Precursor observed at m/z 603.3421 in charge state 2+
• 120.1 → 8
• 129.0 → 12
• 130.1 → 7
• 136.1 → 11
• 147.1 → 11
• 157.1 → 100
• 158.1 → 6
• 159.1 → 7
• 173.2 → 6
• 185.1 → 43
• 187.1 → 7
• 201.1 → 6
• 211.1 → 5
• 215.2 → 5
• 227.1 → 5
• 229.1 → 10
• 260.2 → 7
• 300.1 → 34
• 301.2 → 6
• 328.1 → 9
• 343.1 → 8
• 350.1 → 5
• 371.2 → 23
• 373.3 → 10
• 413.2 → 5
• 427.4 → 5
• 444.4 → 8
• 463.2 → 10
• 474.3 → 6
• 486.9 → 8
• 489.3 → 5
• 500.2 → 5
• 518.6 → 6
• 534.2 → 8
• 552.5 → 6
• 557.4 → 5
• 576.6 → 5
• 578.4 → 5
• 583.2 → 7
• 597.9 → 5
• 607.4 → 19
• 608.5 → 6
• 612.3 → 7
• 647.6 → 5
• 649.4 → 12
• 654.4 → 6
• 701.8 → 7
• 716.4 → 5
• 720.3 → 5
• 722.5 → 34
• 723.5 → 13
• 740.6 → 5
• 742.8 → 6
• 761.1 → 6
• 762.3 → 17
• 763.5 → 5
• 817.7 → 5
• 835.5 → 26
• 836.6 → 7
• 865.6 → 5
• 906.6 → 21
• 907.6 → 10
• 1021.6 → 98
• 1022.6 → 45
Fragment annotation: [(147.1, "y1 +K"), (260.2, "y2 +L"), (373.3, "y3 +L"), (444.4, "y4 +A"), (607.4, "y5 +Y"), (722.5, "y6 +D"), (835.5, "y7 +I"), (906.6, "y8 +A"), (1021.6, "y9 +D"), (185.1, "b2 +AI"), (300.1, "b3 +D"), (371.2, "b4 +A"), (762.3, "b7 +IDY"), (427.4, "y4-NH3"), (157.1, "a2"), (136.1, "imm Y"), (608.5, "y5 isotope"), (723.5, "y6 isotope"), (763.5, "b7 isotope"), (836.6, "y7 isotope"), (907.6, "y8 isotope"), (1022.6, "y9 isotope")]
Candidate: AIDAIDYALLK
Probability: 0.99
Other possibilities: none
Chemical formula: C56H92N12O17
Theoretical neutral mass: 1204.6703 Da
Mass error: -0.6 ppm
Share of listed intensity explained: 67%
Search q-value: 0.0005
Protein match: Endoglucanase F (celCCF, P37698)
Observed mass: 1204.670 Da
Specificity: one end was not made by the enzyme

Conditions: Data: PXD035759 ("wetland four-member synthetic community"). Recorded for this sample: organism: Ruminiclostridium cellulolyticum + Desulfovibrio vulgaris + Methanospirillum hungatei + Methanosaeta concilii; strain: H10 + Hildenborough + JF-1 + GP6; material: cells (quad-culture cell pellet); medium: modified VM medium with 10 g/L cellulose. Enzyme used for proteolysis: trypsin. The mass spectrometer used was LTQ Orbitrap Elite, with HCD as the fragmentation method. Fragment m/z values are accurate only to about 0.5.